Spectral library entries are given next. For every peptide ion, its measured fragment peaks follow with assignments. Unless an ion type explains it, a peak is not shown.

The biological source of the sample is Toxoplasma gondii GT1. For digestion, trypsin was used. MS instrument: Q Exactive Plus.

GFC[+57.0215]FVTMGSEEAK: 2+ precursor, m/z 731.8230
102.055 119 imm E
120.081 603 imm F
129.102 624 y1-H2O
130.086 168 y1-NH3
133.043 879 imm C(cam)
147.113 370 y1
177.102 409 a2
200.138 258 y2-H2O
205.097 250 b2
218.149 153 y2
329.182 124 y3-H2O
347.192 129 y3
365.127 549 b3
407.172 120 internal C[+57.0215]FV
620.287 439 y6
852.374 999 y8
951.444 485 y9
1098.516 370 y10
Estimated confidence: 99%

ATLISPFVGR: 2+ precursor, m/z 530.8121
74.060 16 imm T
86.097 999 imm L/I
120.081 98 imm F
145.097 90 a2
155.081 85 b2-H2O
158.092 18 y1-NH3
173.092 103 b2
173.128 21 internal IS-CO
175.119 108 y1
187.144 54 internal TL-CO
199.180 137 internal LI-CO
201.123 56 internal IS
215.139 37 internal TL
227.176 51 internal LI
232.140 19 y2
245.128 20 internal PF
268.165 412 b3-H2O
286.175 80 b3
288.169 75 y5++
331.684 53 y6++
478.276 19 y4
575.330 391 y5
662.361 666 y6
775.445 305 y7
888.526 118 y8
Estimated confidence: 99%